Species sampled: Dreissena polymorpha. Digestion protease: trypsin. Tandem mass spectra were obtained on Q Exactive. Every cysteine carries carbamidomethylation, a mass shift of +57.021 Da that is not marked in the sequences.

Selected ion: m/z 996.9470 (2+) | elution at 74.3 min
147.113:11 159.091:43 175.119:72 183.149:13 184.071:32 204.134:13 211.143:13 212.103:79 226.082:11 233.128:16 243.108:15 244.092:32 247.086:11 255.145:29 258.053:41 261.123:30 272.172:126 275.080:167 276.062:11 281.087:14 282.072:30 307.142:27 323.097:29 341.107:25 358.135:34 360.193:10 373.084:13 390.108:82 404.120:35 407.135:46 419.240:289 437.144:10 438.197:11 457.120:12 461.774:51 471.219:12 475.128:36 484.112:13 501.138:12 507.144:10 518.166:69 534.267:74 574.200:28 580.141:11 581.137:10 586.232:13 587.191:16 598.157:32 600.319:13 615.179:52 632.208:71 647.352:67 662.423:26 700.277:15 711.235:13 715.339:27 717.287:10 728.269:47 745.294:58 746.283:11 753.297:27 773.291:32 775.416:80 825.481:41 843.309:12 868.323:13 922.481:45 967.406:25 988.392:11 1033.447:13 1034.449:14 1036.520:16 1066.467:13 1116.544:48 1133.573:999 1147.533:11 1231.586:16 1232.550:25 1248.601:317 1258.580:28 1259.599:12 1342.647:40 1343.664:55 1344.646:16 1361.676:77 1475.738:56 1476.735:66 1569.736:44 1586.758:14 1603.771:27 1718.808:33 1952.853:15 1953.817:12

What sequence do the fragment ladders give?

In neutral form, the 2+ precursor at m/z 996.9470 has a mass of 1991.879 Da.

Beginning at water plus a proton (19.018), read the y ions from the C-terminus:
y1 175.119: +156.101 = R
y2 272.172: +97.053 = P
y3 419.240: +147.068 = F
y4 534.267: +115.027 = D
y5 647.352: +113.085 = L/I
y6 775.416: +128.064 = Q
y7 922.481: +147.065 = F
y8 1036.520: +114.039 = N
y9 1133.573: +97.053 = P
y10 1248.601: +115.028 = D
y11 1361.676: +113.075 = L/I
y12 1475.738: +114.062 = N
y14 1718.808: +243.070 = perhaps D + Q, or E + N (order unknown)
MH+ minus the last y ion: 274.08 = perhaps C(+57.02) + N (order unknown)

b-ion ladder, read starting at the N-terminus, from a single proton (1.007):
b2 275.080: +274.073 = perhaps C(+57.02) + N (order unknown)
b3 390.108: +115.028 = D
b4 518.166: +128.058 = Q
b5 632.208: +114.042 = N
b6 745.294: +113.086 = L/I

Putting the steps together: {274.073}DQNLDPNFQLDFPR. This is not a full sequence. Each L may be isoleucine.

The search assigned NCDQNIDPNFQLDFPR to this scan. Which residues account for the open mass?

274.073: NC(cam), 274.074 by calculation
Calculated mass 1991.880 Da; observed 1991.879 Da.

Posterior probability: 99%
Marked peaks: 175.119 -> y1 | 272.172 -> y2 | 419.240 -> y3 | 534.267 -> y4 | 647.352 -> y5 | 775.416 -> y6 | 922.481 -> y7 | 1036.520 -> y8 | 1133.573 -> y9 | 1248.601 -> y10 | 1361.676 -> y11 | 1475.738 -> y12 | 1603.771 -> y13 | 1718.808 -> y14 | 275.080 -> b2 | 390.108 -> b3 | 518.166 -> b4 | 632.208 -> b5 | 745.294 -> b6 | 255.145 -> y2-NH3 | 1116.544 -> y9-NH3 | 1231.586 -> y10-NH3 | 1343.664 -> y11-H2O | 1344.646 -> y11-NH3 | 1586.758 -> y13-NH3 | 258.053 -> b2-NH3 | 373.084 -> b3-NH3 | 501.138 -> b4-NH3 | 615.179 -> b5-NH3 | 728.269 -> b6-NH3 | 247.086 -> a2 | 212.103 -> internal PN | 243.108 -> internal QN | 244.092 -> internal DQ | 358.135 -> internal DQN | 404.120 -> internal CDQ | 471.219 -> internal DQNI | 715.339 -> internal PNFQLD | 1476.735 -> y12 isotope